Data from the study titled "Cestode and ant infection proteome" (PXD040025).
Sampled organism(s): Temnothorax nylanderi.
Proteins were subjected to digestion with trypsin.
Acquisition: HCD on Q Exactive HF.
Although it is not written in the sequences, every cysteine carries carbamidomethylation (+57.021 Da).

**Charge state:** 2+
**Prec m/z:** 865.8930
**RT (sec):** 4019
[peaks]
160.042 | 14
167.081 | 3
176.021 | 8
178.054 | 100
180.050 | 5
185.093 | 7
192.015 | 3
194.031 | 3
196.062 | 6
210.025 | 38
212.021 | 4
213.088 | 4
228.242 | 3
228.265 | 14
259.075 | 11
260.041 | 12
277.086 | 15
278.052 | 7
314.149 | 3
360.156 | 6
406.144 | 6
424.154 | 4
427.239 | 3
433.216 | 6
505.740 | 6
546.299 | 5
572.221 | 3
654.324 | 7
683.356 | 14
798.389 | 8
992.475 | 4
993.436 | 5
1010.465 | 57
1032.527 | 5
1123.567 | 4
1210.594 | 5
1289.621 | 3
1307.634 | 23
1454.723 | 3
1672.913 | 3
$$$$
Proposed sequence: EM[Oxidation]FPSIPDDHIGNSR
Confidence: 0.99
Alternative assignments: none
PTMs: oxidation on M2; Elemental formula: C73H111N21O26S; Calculated mass: 1729.7730 Da; Share of listed intensity explained: 46%; Bonds covered: 9 of 14; Measured neutral mass: 1729.771 Da; Stretches of unproven order: E1-M2, P7-D8, G12-R15
Labelled peaks:
m/z 1010.47: y9
m/z 1307.63: y12
m/z 277.09: b2
m/z 683.36: y6
m/z 259.08: b2-H2O
m/z 798.39: y7
m/z 654.32: y12²⁺
m/z 185.09: int PS
m/z 505.74: y9²⁺
m/z 406.14: b3-H2O
m/z 433.22: y4
m/z 360.16: b3-CH4SO
m/z 993.44: y9-NH3
m/z 1210.59: y11
m/z 546.30: y5
m/z 1123.57: y10
m/z 424.15: b3
m/z 213.09: b2-CH4SO
m/z 1289.62: y12-H2O
m/z 167.08: int PS-H2O
m/z 1454.72: y13